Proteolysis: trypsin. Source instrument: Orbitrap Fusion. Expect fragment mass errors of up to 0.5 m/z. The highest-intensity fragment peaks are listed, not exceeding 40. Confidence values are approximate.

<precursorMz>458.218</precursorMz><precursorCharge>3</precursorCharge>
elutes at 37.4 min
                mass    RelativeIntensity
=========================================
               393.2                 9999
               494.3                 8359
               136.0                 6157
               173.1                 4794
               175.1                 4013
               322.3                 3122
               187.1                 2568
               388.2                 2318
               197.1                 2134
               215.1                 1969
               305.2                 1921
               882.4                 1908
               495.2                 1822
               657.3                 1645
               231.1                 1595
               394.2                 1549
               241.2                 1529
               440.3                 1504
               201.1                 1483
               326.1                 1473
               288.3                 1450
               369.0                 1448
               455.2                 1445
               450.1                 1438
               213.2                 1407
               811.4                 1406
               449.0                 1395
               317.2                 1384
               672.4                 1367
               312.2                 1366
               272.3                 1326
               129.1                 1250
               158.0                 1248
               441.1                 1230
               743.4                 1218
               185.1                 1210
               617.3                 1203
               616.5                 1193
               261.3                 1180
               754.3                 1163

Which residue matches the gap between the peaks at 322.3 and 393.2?
The two peaks differ by 70.9; this matches alanine (A), residue mass 71.0.

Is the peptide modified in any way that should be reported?
No, nothing to report.

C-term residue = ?
That is arginine (R).

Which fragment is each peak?
175.1 (y1); 322.3 (y2); 393.2 (y3); 494.3 (y4); 657.3 (y5); 215.1 (b2); 440.3 (b8²⁺); 754.3 (y6-H2O); 882.4 (y8-H2O); 326.1 (b3-H2O); 455.2 (b4-H2O); 187.1 (a2); 197.1 (b2-H2O or y3²⁺); 136.0 (Imm-Y); 394.2 (y3 13C); 495.2 (y4 13C)

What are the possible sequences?
- LTEEAGDYTAFR (confidence 99%)

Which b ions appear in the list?
b2 and b8.

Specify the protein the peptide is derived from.
DEAD-box ATP-dependent RNA helicase 3, chloroplastic (RH3, Q8L7S8), residues 164 to 175; the same sequence is also encoded elsewhere (other genes: 3).